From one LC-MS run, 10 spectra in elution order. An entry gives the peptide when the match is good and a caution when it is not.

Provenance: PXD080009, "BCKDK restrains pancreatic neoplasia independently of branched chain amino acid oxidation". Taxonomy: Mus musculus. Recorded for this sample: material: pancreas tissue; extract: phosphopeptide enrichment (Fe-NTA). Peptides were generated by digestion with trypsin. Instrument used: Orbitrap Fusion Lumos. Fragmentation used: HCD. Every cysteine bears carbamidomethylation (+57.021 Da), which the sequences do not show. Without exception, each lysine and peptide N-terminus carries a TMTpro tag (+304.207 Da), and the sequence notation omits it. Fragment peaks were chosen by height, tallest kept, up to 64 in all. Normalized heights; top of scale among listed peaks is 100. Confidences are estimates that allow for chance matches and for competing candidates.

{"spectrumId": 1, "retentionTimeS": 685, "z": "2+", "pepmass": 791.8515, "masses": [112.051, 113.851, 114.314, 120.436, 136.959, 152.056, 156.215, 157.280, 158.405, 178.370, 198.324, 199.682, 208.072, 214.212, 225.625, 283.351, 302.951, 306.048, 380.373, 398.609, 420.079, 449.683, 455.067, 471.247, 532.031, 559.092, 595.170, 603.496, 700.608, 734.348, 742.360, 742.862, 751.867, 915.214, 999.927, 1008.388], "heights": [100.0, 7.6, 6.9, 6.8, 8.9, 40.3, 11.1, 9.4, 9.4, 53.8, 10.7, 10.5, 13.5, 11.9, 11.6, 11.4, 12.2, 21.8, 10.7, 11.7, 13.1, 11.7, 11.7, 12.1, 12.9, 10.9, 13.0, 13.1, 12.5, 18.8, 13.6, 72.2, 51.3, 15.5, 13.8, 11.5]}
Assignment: no peptide assigned
Precursor neutral mass: 1581.688 Da

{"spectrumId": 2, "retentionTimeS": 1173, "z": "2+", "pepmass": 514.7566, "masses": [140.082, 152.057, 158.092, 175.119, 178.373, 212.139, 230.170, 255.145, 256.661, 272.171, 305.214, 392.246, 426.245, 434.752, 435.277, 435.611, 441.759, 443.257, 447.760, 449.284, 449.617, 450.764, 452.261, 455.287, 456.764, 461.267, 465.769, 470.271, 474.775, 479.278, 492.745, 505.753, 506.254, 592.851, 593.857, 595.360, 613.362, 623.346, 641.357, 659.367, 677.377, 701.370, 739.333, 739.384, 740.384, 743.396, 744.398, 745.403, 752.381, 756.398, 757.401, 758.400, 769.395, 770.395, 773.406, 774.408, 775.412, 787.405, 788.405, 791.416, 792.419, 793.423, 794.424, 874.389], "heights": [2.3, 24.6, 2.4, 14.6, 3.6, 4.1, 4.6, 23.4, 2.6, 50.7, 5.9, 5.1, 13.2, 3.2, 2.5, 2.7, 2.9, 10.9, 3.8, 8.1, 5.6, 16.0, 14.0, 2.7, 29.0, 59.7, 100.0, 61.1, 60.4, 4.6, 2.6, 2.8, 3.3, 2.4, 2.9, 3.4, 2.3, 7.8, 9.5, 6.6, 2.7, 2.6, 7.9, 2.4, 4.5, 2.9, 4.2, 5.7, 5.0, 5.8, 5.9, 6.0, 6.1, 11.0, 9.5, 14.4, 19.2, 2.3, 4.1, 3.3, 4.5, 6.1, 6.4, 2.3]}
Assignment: none found
Precursor neutral mass: 1027.499 Da

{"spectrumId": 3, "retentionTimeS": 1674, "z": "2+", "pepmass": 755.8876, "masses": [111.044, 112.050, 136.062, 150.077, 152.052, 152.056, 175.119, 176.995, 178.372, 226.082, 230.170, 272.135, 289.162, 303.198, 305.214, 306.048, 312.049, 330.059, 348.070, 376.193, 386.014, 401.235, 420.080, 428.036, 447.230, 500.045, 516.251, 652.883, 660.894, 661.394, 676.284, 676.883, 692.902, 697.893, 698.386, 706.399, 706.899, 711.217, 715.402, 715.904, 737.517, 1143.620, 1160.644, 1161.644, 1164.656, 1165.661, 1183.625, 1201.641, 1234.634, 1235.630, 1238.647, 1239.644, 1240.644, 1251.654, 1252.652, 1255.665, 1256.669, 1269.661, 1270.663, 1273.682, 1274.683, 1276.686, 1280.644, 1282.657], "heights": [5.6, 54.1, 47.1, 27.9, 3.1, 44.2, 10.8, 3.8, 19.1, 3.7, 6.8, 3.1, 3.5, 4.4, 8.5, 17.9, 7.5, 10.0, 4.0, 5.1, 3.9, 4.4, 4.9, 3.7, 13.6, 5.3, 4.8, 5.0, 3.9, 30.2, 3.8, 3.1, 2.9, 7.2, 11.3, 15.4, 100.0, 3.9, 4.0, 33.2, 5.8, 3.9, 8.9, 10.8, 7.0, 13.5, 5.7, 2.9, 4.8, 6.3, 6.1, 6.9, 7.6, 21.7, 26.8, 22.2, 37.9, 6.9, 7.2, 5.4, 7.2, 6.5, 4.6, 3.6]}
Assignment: KCS[+79.9663]ASNR
Certainty: 0.95
Share of listed intensity explained: 20% | Precursor neutral mass: 1509.761 Da
Peaks accounted for: 175.119: y1; 289.162: y2; 376.193: y3; 447.230: y4; 737.517: b1; 272.135: y2-NH3; 516.251: y5-H3PO4; 676.284: y6-H3PO4; 706.899: precursor-H3PO4^2; 305.214: whole tag

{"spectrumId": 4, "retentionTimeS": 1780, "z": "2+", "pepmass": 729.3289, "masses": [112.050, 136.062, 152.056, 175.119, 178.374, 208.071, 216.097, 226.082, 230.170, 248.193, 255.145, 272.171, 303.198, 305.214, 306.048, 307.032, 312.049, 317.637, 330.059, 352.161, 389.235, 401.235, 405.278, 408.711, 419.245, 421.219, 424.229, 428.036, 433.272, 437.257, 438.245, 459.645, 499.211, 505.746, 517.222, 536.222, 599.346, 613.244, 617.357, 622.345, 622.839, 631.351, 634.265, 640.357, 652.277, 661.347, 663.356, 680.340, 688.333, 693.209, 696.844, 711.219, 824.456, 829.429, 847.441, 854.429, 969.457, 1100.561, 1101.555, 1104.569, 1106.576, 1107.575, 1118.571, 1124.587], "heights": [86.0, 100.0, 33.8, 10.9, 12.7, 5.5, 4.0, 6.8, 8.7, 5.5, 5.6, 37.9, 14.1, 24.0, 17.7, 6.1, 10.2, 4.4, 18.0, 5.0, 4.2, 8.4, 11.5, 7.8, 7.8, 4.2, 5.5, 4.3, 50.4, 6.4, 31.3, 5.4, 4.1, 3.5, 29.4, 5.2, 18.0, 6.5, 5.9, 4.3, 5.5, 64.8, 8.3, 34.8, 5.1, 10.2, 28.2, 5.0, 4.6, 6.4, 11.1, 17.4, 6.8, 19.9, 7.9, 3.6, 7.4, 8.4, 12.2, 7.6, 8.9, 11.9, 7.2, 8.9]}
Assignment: QPS[+79.9663]PQPS[+79.9663]PR
Certainty: 0.85
Share of listed intensity explained: 25% | Precursor neutral mass: 1456.643 Da
Peaks accounted for: 175.119: y1; 272.171: y2; 536.222: y4; 433.272: b1; 255.145: y2-NH3; 438.245: y4-H3PO4; 663.356: y6-H3PO4; 599.346: b3-H3PO4; 824.456: b5-H3PO4; 405.278: a1; 680.340: precursor-H3PO4^2; 305.214: whole tag

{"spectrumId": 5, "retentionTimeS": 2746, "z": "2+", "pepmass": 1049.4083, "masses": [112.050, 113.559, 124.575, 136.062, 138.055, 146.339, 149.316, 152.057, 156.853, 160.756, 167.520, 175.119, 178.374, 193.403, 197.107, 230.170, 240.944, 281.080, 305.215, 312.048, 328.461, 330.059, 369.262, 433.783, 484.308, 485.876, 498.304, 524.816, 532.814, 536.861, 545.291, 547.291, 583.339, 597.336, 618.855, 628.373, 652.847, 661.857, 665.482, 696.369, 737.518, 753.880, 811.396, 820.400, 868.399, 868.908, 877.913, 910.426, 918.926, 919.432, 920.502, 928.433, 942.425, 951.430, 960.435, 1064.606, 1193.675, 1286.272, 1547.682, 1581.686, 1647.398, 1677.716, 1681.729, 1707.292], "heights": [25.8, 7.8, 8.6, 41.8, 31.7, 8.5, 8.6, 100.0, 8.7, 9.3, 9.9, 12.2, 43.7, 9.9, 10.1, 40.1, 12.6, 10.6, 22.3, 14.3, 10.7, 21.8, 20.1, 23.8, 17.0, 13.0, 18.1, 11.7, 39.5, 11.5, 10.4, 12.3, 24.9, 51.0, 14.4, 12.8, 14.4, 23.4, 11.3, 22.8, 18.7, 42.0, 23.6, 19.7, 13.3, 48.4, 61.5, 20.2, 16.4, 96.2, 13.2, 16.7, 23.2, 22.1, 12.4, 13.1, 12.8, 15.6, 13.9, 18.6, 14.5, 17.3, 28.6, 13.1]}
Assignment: none found
Precursor neutral mass: 2096.802 Da

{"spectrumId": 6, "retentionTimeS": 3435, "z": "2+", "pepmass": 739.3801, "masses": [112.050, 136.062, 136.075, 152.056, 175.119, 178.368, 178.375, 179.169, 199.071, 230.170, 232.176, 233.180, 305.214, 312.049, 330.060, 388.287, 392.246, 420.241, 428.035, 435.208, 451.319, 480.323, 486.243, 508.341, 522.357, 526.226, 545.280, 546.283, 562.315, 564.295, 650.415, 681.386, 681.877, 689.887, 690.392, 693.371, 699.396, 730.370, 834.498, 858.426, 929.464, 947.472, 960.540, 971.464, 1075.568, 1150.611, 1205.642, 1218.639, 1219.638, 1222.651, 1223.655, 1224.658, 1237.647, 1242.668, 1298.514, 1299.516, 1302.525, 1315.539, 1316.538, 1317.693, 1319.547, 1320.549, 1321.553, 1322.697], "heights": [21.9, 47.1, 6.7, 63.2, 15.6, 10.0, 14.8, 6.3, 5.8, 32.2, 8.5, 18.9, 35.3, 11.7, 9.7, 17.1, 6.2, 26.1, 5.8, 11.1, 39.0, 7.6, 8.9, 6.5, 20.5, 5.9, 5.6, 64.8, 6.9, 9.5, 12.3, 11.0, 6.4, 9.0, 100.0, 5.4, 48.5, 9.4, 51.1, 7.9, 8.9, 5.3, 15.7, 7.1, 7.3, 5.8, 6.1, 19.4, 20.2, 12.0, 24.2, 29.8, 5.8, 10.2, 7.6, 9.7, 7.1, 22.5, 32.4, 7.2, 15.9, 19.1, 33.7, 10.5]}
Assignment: DGS[+79.9663]PSQAK
Certainty: 0.95
Share of listed intensity explained: 34% | Precursor neutral mass: 1476.746 Da
Peaks accounted for: 451.319: y1; 522.357: y2; 650.415: y3; 834.498: y5; 420.241: b1; 960.540: y7-H3PO4; 546.283: b3-H3PO4; 858.426: b6-H3PO4; 929.464: b7-H3PO4; 392.246: a1; 690.392: precursor-H3PO4^2; 730.370: precursor-H2O^2; 305.214: whole tag

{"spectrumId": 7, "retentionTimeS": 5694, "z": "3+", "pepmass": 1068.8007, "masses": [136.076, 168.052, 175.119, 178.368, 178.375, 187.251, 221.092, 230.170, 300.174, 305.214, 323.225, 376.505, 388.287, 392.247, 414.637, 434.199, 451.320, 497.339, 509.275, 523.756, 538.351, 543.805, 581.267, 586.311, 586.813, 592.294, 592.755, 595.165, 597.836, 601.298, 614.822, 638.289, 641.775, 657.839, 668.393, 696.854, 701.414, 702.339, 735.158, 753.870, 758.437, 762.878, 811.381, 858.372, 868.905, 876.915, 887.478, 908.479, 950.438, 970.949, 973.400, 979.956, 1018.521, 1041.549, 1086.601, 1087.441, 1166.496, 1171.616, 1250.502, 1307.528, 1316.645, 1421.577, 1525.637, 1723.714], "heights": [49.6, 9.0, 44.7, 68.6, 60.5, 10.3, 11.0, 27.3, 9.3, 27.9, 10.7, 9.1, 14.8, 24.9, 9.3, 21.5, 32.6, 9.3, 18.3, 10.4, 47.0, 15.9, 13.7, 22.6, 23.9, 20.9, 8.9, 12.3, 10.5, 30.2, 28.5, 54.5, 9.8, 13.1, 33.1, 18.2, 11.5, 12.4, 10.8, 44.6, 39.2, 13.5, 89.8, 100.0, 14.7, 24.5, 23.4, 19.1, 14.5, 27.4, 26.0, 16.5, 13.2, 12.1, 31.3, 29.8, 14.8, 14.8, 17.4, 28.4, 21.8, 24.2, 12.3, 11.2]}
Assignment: SYIGS[+79.9663]NHSSLGSM[+15.9949]S[+79.9663]PSNMEGYSK
Certainty: 0.25
Not ruled out: SYIGS[+79.9663]NHS[+79.9663]SLGSM[+15.9949]SPSNMEGYSK 0.20; SYIGS[+79.9663]NHSS[+79.9663]LGSM[+15.9949]SPSNMEGYSK 0.10; SYIGSNHS[+79.9663]SLGSM[+15.9949]S[+79.9663]PSNMEGYSK 0.10
Positional isomers that this scan does not fully resolve.
Precursor neutral mass: 3203.380 Da
Peaks accounted for, assuming the first: 451.320: y1; 538.351: y2; 701.414: y3; 758.437: y4; 887.478: y5; 1018.521: y6; 1316.645: y9; 392.247: b1; 668.393: b3; 601.298: y8-H2O^2; 908.479: b6-H3PO4; 136.076: imm Y; 305.214: whole tag

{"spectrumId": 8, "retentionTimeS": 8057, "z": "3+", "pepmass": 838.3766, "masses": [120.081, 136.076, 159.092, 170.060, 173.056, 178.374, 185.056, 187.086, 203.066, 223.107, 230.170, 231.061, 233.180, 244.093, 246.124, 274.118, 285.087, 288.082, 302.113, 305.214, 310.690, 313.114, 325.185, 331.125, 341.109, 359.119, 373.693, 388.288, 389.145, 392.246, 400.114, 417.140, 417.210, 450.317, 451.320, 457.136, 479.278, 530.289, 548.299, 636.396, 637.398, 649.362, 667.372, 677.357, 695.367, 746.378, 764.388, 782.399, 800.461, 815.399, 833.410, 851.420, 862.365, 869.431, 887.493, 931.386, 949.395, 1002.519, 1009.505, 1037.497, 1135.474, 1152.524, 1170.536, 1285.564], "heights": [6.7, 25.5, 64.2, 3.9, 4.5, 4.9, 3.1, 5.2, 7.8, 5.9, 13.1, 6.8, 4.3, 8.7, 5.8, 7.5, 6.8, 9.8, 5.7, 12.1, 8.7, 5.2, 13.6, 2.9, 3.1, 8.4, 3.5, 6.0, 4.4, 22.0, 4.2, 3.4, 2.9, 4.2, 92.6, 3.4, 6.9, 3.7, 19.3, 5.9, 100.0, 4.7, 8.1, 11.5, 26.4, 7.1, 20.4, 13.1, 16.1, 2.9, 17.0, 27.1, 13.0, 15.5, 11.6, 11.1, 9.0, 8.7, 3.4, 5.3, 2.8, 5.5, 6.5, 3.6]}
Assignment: SSS[+79.9663]FSSWDDGADSYWK
Certainty: 0.95
Share of listed intensity explained: 72% | Precursor neutral mass: 2512.108 Da
Peaks accounted for: 451.320: y1; 637.398: y2; 800.461: y3; 887.493: y4; 1002.519: y5; 392.246: b1; 479.278: b2; 310.690: y2-NH3^2; 548.299: b3-H3PO4; 695.367: b4-H3PO4; 782.399: b5-H3PO4; 862.365: b5-H2O; 869.431: b6-H3PO4; 949.395: b6-H2O; 1135.474: b7-H2O; 1170.536: b8-H3PO4; 1285.564: b9-H3PO4; 173.056: internal DG; 185.056: internal DS-H2O; 203.066: internal DS; 231.061: internal DD; 244.093: internal DGA; 246.124: internal SW-CO; 274.118: internal SW; 288.082: internal DDG; 302.113: internal WD; 331.125: internal GADS; 359.119: internal DDGA; 389.145: internal SWD; 417.140: internal WDD; 120.081: imm F; 136.076: imm Y; 159.092: imm W; 305.214: whole tag

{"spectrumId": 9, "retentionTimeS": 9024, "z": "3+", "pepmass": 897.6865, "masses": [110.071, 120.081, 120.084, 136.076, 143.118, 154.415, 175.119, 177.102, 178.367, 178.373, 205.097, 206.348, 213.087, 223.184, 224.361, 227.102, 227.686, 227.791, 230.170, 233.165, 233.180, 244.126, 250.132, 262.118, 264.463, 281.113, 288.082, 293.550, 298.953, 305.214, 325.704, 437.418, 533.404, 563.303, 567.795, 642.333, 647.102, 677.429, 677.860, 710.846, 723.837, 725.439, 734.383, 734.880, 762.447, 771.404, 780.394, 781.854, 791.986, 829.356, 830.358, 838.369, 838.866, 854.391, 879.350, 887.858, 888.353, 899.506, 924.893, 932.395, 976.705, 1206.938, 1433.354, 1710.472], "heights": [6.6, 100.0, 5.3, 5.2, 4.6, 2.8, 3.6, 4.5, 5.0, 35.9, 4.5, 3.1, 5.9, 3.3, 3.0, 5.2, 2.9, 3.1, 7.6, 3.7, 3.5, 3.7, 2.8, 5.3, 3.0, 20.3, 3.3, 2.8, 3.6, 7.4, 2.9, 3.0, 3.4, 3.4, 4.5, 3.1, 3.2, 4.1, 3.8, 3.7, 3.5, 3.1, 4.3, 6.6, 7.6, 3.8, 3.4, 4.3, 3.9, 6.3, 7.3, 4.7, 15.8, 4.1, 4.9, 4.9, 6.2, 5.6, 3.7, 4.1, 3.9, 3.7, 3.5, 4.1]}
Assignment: unknown
Precursor neutral mass: 2690.038 Da

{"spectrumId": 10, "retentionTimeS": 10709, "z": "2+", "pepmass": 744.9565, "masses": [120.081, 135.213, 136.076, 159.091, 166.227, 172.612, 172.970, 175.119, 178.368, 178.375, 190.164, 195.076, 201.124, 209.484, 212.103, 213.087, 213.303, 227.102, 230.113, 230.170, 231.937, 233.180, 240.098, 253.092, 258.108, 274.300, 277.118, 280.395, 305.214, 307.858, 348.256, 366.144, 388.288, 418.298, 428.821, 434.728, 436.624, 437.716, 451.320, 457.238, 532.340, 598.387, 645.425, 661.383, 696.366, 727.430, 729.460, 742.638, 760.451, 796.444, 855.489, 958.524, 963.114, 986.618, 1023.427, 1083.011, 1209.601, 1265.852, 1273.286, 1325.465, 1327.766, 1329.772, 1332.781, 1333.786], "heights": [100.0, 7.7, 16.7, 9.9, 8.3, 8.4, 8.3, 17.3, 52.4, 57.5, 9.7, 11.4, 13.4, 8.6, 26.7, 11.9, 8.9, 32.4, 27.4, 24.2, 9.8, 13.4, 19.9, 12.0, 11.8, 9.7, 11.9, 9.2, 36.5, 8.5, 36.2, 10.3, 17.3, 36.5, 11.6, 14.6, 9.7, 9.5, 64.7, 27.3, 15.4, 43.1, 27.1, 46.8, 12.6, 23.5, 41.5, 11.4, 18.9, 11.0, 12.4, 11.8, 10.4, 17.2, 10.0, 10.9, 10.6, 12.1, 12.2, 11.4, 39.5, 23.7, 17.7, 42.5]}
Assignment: IINDLLQSLR
Certainty: 0.75
Precursor neutral mass: 1487.898 Da
Peaks accounted for: 175.119: y1; 729.460: y6; 958.524: y8; 418.298: b1; 645.425: b3; 760.451: b4; 986.618: b6; 305.214: whole tag